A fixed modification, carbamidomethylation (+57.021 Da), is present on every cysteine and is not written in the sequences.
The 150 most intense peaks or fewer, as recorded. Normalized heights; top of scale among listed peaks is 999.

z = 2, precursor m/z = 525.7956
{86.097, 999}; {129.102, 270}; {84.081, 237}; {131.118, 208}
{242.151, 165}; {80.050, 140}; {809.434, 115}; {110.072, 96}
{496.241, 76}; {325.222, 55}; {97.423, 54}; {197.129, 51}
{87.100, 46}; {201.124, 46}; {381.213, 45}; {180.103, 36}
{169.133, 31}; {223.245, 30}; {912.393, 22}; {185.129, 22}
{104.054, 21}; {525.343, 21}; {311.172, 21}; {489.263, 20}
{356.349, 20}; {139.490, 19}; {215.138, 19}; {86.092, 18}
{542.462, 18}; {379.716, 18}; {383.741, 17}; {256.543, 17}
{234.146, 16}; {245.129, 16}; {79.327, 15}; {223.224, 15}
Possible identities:
#1 LQSLIDFSK: high
Monoisotopic mass: 1049.5757 Da
Share of listed intensity explained: 67%
Bond coverage: 4 of 8
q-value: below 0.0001
From protein: Histidine--tRNA ligase (hisS, A0A060HMQ5)
Organism: Nitrososphaera viennensis
Observed mass: 1049.577 Da
Assignments:
84.081 imm K-NH3
86.097 imm L/I
87.100 imm L/I 13C
129.102 y1-H2O
201.124 SL internal
234.146 y2
242.151 b2
311.172 b3-H2O
381.213 y3
496.241 y4
809.434 y7

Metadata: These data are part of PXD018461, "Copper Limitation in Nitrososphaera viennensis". Source organism: Nitrososphaera viennensis EN76. Experimental condition: strain: EN76; material: cells; treatment: copper limitation (TETA chelator); time: 13 days; extract: TRIzol protein extract. The sample was digested using trypsin. The experiment used Q Exactive Plus as its mass spectrometer. Peaks come from MaxQuant's processed lists, in which most multiply charged fragments are given as 1+.